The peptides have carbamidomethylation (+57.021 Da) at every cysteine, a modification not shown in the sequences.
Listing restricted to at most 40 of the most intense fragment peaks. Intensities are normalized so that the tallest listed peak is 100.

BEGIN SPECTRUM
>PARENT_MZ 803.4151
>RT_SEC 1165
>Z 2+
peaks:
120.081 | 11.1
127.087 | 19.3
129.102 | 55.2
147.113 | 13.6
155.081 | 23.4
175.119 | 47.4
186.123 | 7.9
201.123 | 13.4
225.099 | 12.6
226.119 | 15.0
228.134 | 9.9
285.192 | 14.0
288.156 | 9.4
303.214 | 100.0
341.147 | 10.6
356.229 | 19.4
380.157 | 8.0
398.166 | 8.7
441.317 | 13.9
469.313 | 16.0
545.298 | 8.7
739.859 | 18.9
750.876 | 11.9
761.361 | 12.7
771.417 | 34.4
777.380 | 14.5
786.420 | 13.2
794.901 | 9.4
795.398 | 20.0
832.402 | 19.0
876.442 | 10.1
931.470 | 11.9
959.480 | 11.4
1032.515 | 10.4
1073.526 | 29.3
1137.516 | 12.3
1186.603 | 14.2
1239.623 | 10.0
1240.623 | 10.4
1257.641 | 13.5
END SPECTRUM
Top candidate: KGVAINM[+15.9949]VTEEDKR
Match probability: 0.99
Next best: none
Elemental formula: C66H116N20O24S; Calculated mass: 1604.8192 Da; Intensity explained: 55%; Species: Homo sapiens; Precursor neutral mass: 1604.816 Da
Fragment assignments:
| m/z | ion |
|---|---|
| 175.12 | y1 |
| 303.21 | y2 |
| 777.38 | y6 |
| 876.44 | y7 |
| 1137.52 | y9 |
| 186.12 | b2 |
| 285.19 | b3 |
| 356.23 | b4 |
| 469.31 | b5 |
| 959.48 | y8-CH4SO |
| 1073.53 | y9-CH4SO |
| 1186.60 | y10-CH4SO |
| 1257.64 | y11-CH4SO |
| 1239.62 | b12-CH4SO |
| 441.32 | a5 |
| 771.42 | parent-CH4SO++ |
| 794.90 | parent-NH3++ |
| 228.13 | internal GVA |
| 1240.62 | b12-CH4SO M+1 |

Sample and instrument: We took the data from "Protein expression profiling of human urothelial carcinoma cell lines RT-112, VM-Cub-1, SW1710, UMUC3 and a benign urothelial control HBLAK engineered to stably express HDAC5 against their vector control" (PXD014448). The material is from Homo sapiens. Experimental condition: strain: VM-CUB-1; material: cultured cells; genotype: HDAC5 overexpression (lentiviral); health: urothelial carcinoma; medium: DMEM GlutaMAX with 10% fetal calf serum. The sample was digested using trypsin. Instrument and fragmentation method: Q Exactive, HCD.